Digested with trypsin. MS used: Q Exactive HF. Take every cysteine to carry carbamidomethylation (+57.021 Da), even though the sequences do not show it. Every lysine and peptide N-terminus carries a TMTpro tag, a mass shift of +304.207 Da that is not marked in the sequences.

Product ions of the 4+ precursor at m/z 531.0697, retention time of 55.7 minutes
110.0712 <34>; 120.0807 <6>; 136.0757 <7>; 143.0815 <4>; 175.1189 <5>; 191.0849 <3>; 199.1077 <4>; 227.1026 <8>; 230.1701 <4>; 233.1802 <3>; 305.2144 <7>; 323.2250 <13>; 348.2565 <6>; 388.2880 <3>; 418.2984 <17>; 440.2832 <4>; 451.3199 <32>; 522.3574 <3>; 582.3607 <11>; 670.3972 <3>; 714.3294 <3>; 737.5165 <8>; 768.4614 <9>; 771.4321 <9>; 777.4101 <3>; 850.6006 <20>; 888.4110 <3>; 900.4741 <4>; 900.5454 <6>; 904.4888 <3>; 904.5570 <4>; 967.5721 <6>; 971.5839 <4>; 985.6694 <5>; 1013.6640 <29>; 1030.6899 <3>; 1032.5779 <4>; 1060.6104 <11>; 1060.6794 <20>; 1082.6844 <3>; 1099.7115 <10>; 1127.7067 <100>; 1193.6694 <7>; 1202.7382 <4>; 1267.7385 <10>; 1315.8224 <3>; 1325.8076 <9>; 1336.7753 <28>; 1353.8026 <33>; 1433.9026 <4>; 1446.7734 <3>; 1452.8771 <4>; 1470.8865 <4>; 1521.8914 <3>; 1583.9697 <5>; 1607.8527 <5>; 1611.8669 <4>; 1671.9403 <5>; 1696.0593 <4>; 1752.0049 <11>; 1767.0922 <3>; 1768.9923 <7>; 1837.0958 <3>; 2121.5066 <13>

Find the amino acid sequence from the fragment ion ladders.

From precursor m/z 531.0697 and charge 4+, the neutral mass comes to 2120.250 Da.

The y series goes from the C-terminus, and its starting value is water plus a proton (19.018):
y1 451.3199: +432.3021 = K(+304.21)
y2 582.3607: +131.0408 = M
y4 768.4614: +186.1007 = a gap, perhaps S + V
Gap from the last y ion to MH+: 1352.80 = an unresolved gap

b ions in order from the N-terminus, measured from a proton (1.007):
b1 737.5165: +736.5092 = K(+304.21) with the terminal +304.21
b2 850.6006: +113.0841 = L/I
b3 1013.6640: +163.0634 = Y
b4 1127.7067: +114.0427 = N
b6 1353.8026: +226.0959 = a gap, perhaps E + P
b7 1452.8771: +99.0745 = V
How far from the last b ion to MH+ minus water? 650.37 = an unresolved gap

Joining the ladders at b 1452.8771 and y 582.3607: 87.03 = S

These singly charged ions give only part of the sequence: KLYN[226.0959]VSMK. L stands for leucine or isoleucine, which have the same mass.

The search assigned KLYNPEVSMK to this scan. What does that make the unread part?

PE accounts for the 226.0959 gap (calc. 226.095).
The peptide's calculated mass is 2120.249 Da.

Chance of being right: 0.99
Fragment ions: 136.0757 = Y immonium, 199.1077 = internal PE-CO, 227.1026 = internal PE, 305.2144 = whole tag, 451.3199 = y1, 582.3607 = y2, 737.5165 = b1, 768.4614 = y4, 850.6006 = b2, 985.6694 = a3, 1013.6640 = b3, 1099.7115 = a4, 1127.7067 = b4, 1325.8076 = a6, 1336.7753 = b6-NH3, 1353.8026 = b6, 1452.8771 = b7, 1521.8914 = b8-H2O